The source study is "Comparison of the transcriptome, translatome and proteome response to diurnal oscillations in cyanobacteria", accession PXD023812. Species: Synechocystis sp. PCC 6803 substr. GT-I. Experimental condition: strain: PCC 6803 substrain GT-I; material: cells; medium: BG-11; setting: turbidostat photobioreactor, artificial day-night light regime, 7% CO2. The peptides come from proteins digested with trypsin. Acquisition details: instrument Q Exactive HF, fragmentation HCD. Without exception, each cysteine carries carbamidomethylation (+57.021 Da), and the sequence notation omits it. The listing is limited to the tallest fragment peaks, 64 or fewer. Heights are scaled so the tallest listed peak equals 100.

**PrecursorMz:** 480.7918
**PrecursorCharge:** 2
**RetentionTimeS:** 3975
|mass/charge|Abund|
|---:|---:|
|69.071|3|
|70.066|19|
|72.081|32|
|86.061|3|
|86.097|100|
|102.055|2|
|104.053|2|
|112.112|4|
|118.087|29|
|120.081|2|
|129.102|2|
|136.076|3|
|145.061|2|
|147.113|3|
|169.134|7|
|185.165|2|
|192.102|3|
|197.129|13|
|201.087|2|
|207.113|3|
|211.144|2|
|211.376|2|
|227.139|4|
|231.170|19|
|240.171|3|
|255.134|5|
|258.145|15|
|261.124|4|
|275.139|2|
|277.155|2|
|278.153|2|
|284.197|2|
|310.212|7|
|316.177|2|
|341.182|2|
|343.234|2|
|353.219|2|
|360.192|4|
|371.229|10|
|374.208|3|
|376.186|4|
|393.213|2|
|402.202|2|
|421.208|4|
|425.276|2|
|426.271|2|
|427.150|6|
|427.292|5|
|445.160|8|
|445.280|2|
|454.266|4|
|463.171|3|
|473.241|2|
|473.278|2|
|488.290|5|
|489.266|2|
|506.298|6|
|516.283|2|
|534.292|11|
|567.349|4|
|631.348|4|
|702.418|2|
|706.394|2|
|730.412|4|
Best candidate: SGILYPVIV
Est. probability: 99%
Modified residues: none
Formula: C47H77N9O12
Theoretical neutral mass: 959.5692 Da
Matched intensity: 74%
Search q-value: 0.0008
Order not fixed by the main ion series: S1-G2
Marked peaks: 70.066 Imm-P, 72.081 Imm-V, 86.097 Imm-L/I, 118.087 y1, 136.076 Imm-Y, 145.061 b2, 169.134 int(PV-CO), 197.129 int(PV), 231.170 y2, 258.145 b3, 261.124 int(YP), 277.155 int(LY), 284.197 int(GIL), 310.212 int(PVI), 343.234 a4, 353.219 b4-H2O, 360.192 int(YPV), 371.229 b4, 374.208 int(LYP), 427.292 y4, 473.278 int(LYPV), 506.298 a5, 516.283 b5-H2O, 534.292 b5, 631.348 b6, 702.418 a7, 730.412 b7